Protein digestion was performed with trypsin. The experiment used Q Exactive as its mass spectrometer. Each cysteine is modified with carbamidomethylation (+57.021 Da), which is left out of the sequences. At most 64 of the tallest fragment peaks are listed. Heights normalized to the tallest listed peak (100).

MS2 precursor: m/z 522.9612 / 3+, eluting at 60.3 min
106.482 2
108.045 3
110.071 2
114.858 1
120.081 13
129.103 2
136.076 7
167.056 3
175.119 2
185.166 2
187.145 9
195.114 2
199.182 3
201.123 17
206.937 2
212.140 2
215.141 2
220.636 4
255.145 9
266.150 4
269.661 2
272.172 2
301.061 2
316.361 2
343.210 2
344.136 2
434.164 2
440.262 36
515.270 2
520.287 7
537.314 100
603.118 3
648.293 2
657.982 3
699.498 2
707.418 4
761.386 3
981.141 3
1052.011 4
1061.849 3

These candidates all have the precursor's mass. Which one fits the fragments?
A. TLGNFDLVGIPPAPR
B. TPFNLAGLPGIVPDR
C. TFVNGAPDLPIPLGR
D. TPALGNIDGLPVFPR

Answer A: TLGNFDLVGIPPAPR.

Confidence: 0.99
Annotated peaks: 120.081 -> imm(F) | 175.119 -> y1 | 187.145 -> a2 | 195.114 -> internal PP | 215.141 -> b2 | 220.636 -> y4++ | 255.145 -> y2-NH3 | 266.150 -> internal PPA | 272.172 -> y2 | 343.210 -> y3 | 434.164 -> internal GNFD | 440.262 -> y4 | 515.270 -> b5-H2O | 520.287 -> y5-NH3 | 537.314 -> y5 | 648.293 -> b6 | 707.418 -> y7 | 761.386 -> b7